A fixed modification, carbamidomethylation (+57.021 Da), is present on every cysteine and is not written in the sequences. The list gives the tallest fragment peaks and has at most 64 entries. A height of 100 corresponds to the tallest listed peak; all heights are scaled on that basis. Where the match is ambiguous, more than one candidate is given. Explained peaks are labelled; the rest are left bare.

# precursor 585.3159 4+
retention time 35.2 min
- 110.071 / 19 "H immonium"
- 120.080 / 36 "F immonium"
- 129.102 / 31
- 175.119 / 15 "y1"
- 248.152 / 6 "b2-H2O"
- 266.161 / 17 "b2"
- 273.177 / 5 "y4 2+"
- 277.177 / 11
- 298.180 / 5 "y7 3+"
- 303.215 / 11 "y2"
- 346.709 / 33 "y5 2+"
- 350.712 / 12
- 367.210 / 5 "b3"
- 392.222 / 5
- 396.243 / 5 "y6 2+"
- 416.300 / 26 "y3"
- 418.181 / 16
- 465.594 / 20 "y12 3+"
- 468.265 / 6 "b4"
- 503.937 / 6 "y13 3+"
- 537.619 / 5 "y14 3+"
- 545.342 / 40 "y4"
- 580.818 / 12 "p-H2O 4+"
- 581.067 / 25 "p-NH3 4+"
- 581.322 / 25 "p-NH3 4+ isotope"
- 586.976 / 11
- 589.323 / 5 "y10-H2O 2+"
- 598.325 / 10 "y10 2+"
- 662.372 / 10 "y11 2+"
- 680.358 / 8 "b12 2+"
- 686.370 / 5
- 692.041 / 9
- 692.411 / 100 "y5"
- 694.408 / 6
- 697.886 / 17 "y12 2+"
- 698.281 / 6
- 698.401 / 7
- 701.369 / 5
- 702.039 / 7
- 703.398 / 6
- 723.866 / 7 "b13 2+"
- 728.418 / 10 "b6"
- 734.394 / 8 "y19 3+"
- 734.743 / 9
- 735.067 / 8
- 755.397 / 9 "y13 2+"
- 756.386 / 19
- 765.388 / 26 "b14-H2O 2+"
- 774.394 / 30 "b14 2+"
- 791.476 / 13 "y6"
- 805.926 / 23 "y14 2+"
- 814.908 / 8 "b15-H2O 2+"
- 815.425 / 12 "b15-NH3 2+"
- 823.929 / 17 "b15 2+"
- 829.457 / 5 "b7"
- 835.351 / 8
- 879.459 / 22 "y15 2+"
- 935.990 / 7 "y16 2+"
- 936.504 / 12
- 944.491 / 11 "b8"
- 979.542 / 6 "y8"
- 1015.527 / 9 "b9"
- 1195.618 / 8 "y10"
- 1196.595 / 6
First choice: HKTTIFTDAKESSTVFELKR - 0.99
Formula: C104H168N28O33; Calculated monoisotopic mass: 2337.2329 Da; Error: +0.7 ppm; Intensity explained: 78%; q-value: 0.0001; Protein: Elongin-B (ELOB, Q15370); Precursor neutral mass: 2337.234 Da; Residues the ladder does not order: E11-S12

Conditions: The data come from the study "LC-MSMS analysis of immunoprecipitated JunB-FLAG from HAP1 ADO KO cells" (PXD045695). The sample derives from Homo sapiens. Recorded for this sample: strain: HAP1; material: cells; genotype: ADO knockout, transfected with JUNB-FLAG plasmid; health: chronic myelogenous leukemia derived cell line; treatment: non-targeting control siRNA; dose: 25 nM siRNA; medium: IMDM; extract: JUNB-FLAG immunoprecipitation (Flag-Trap), Arg-C digest. Mass spectrometer Orbitrap Eclipse, fragmentation HCD.